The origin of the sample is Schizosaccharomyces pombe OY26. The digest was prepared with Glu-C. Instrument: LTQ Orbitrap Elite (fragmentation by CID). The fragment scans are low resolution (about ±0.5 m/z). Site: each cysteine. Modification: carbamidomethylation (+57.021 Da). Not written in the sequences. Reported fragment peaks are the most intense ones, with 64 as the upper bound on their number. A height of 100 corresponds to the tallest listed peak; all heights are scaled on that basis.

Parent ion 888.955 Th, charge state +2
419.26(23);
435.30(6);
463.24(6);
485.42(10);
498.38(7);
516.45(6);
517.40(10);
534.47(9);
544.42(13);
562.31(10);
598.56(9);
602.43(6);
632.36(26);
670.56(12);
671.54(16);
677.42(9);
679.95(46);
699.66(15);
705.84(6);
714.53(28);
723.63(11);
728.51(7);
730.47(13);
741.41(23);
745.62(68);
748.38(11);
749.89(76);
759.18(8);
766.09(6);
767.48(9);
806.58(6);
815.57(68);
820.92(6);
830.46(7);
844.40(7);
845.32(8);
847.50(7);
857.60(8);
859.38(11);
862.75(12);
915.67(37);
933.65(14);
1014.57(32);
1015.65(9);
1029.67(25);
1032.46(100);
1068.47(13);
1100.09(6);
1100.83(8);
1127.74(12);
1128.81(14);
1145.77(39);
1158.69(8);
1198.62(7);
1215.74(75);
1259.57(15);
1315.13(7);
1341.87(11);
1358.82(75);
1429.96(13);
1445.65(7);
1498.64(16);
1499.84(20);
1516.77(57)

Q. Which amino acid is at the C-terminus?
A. Glutamate, written E.

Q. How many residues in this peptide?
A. It contains 17 residues.

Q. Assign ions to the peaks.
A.
* 419.26 = y4
* 632.36 = y6 +NV
* 745.62 = y7 +L
* 915.67 = y9 +GI
* 1029.67 = y10 +N
* 1100.83 = y11 +A
* 1215.74 = y12 +D
* 1429.96 = y14 +DV
* 463.24 = b4
* 562.31 = b5 +V
* 677.42 = b6 +D
* 748.38 = b7 +A
* 1032.46 = b10 +NGI
* 1145.77 = b11 +L
* 1259.57 = b12 +N
* 1358.82 = b13 +V
* 1445.65 = b14 +S
* 1516.77 = b15 +A
* 728.51 = y7-NH3
* 1198.62 = y12-NH3
* 544.42 = b5-H2O
* 730.47 = b7-H2O
* 844.40 = b8-H2O
* 845.32 = b8-NH3
* 1014.57 = b10-H2O
* 1127.74 = b11-H2O
* 1341.87 = b13-NH3
* 1499.84 = b15-NH3
* 435.30 = a4
* 534.47 = a5

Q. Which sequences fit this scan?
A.
  VTFDVDANGILNVSALE, 99%

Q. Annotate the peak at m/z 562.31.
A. The signal at m/z 562.31 is annotated b5: the first 5 residues (VTFDV), charge 1+.

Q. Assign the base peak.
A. The peak at m/z 1032.46 is assigned to b10, which represents the first 10 residues (VTFDVDANGI), charge 1+.

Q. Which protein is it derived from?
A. Probable heat shock protein ssa1 (ssa1, Q10265), residues 474 to 490 (not unique: other genes encoding it, 1).

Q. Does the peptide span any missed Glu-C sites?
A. Missed sites: 0.